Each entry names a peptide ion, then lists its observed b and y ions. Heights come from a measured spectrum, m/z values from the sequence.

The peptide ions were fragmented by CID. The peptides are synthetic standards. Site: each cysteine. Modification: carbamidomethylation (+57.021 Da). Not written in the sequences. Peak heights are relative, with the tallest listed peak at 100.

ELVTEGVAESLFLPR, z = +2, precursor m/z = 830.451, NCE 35
272.172;48 "y2"
342.202;4 "b3"
385.256;61 "y3"
443.250;2 "b4"
532.324;60 "y4"
544.809;1 "y10++"
572.293;7 "b5"
609.330;1 "y11++"
629.314;5 "b6"
645.408;26 "y5"
659.854;8 "y12++"
709.388;7 "y13++"
728.383;22 "b7"
732.440;41 "y6"
765.930;2 "y14++"
799.420;16 "b8"
861.483;47 "y7"
928.462;21 "b9"
932.520;100 "y8"
1015.494;14 "b10"
1031.588;13 "y9"
1088.610;52 "y10"
1128.578;14 "b11"
1217.652;12 "y11"
1275.647;54 "b12"
1318.700;20 "y12"
1388.731;55 "b13"
1417.769;2 "y13"
1485.784;2 "b14"

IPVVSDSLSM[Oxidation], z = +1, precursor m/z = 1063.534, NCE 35
409.281;11 "b4"
453.201;3 "y4"
496.313;6 "b5"
568.228;4 "y5"
611.340;45 "b6"
655.260;28 "y6"
698.372;69 "b7"
754.329;30 "y7"
811.456;100 "b8"
853.397;5 "y8"
898.488;42 "b9"
950.450;27 "y9"

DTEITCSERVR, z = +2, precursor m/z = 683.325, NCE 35
274.187;2 "y2"
346.124;3 "b3"
430.288;7 "y3"
454.224;2 "y7++"
459.209;1 "b4"
510.766;17 "y8++"
560.256;2 "b5"
575.288;4 "y9++"
625.812;100 "y10++"
646.363;2 "y5"
806.394;2 "y6"
907.441;3 "y7"
1092.463;3 "b9"
1191.531;5 "b10"

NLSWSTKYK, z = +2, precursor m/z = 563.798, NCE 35
228.134;18 "b2"
310.176;5 "y2"
315.166;5 "b3"
438.271;4 "y3"
450.235;19 "y7++"
506.777;14 "y8++"
539.319;6 "y4"
588.278;1 "b5"
626.351;23 "y5"
812.430;38 "y6"
817.420;2 "b7"
899.462;100 "y7"
980.484;7 "b8"

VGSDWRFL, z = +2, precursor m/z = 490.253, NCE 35
157.097;18 "b2"
244.129;11 "b3"
279.170;14 "y2"
311.179;2 "y4++"
351.172;5 "b6++"
359.156;46 "b4"
368.692;4 "y5++"
412.208;35 "y6++"
424.706;27 "b7++"
435.271;38 "y3"
440.719;16 "y7++"
545.235;8 "b5"
621.351;100 "y4"
701.337;22 "b6"
736.378;40 "y5"
823.410;89 "y6"
848.405;17 "b7"
880.431;69 "y7"

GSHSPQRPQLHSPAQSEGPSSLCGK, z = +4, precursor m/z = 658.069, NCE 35
204.134;2 "y2"
282.120;3 "b3"
364.165;6 "y3"
369.152;4 "b4"
374.687;25 "y7++"
375.686;4 "b7++"
403.197;16 "y8++"
467.719;2 "y9++"
477.249;6 "y4"
488.241;3 "b9++"
494.252;7 "b14+++"
511.235;6 "y10++"
536.938;45 "b15+++"
544.783;4 "b10++"
552.267;1 "y16+++"
564.281;11 "y5"
565.948;22 "b16+++"
575.264;2 "y11++"
594.263;1 "b6"
608.963;50 "b17+++"
610.782;2 "y12++"
613.313;13 "b11++"
627.304;2 "y18+++"
627.970;87 "b18+++"
651.313;11 "y6"
689.331;3 "b20+++"
702.825;5 "y14++"
718.342;2 "b21+++"
740.874;21 "b14++"
748.366;49 "y7"
750.364;13 "b7"
754.375;10 "y21+++"
756.037;2 "b22+++"
783.385;12 "y22+++"
805.387;100 "y8"
809.380;7 "b23+++"
828.388;1 "b24+++"
829.072;2 "y23+++"
848.419;6 "b16++"
912.940;32 "b17++"
934.430;12 "y9"
941.451;28 "b18++"
1021.462;15 "y10"
1133.552;1 "b22++"

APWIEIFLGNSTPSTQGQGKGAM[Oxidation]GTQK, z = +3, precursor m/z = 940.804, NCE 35
355.176;3 "b3"
447.229;2 "y9++"
468.261;3 "b4"
539.769;3 "y11++"
580.276;1 "y5"
597.303;7 "b5"
654.322;1 "y13++"
708.334;4 "y7"
710.387;12 "b6"
746.365;30 "y15++"
796.888;17 "y16++"
836.429;1 "y8"
840.404;14 "y17++"
857.456;13 "b7"
893.451;7 "y9"
897.426;26 "y18++"
925.937;100 "y19++"
970.540;19 "b8"
982.479;31 "y20++"
1027.561;7 "b9"
1056.013;55 "y21++"
1057.039;21 "b20++"
1078.531;2 "y11"
1112.555;29 "y22++"
1141.604;3 "b10"
1177.076;38 "y23++"
1228.636;4 "b11"
1233.618;16 "y24++"
1326.658;13 "y25++"
1329.684;3 "b12"
1491.722;2 "y15"

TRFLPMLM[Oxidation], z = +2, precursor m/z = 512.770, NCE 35
166.053;35 "y1"
258.156;12 "b2"
279.137;50 "y2"
373.705;1 "b6++"
405.224;21 "b3"
410.178;8 "y3"
430.247;13 "b7++"
462.246;3 "y7++"
507.231;85 "y4"
518.309;66 "b4"
615.361;5 "b5"
620.315;3 "y5"
746.402;40 "b6"
767.383;6 "y6"
859.486;100 "b7"

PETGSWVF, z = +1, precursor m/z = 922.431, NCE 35
328.150;10 "b3"
385.172;8 "b4"
451.234;1 "y3"
472.204;12 "b5"
595.287;2 "y5"
658.283;48 "b6"
696.335;12 "y6"
757.352;100 "b7"
825.378;1 "y7"

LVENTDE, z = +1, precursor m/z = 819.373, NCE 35
263.087;2 "y2"
342.202;4 "b3"
364.135;5 "y3"
456.245;15 "b4"
478.178;20 "y4"
557.293;47 "b5"
607.221;45 "y5"
672.320;100 "b6"
706.289;3 "y6"